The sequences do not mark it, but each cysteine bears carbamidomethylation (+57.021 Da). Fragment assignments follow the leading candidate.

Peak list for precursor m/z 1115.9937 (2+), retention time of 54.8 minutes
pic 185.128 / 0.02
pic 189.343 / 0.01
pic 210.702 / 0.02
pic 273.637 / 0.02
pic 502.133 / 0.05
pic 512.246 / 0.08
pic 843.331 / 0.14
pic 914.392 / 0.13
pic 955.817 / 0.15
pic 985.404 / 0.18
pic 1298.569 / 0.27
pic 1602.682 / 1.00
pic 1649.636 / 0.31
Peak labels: 512.246 is y4 | 843.331 is y7 | 914.392 is y8 | 985.404 is y9 | 1298.569 is y12 | 1602.682 is y15 | 185.128 is b2
Proposed peptides:
1) LAESDIGCSLAEAAESDSYSR (0.90)
Elemental formula: C90H143N25O39S | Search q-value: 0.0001 | Neutral mass: 2229.973 Da | Stretches of unproven order: L1-A2, E3-I6, G7-S9, L10-E12, E15-D17, S18-R21

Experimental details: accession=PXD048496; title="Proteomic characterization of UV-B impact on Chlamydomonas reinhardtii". The specimen is from Chlamydomonas reinhardtii. Proteolysis was carried out with trypsin. The instrument was Q Exactive HF.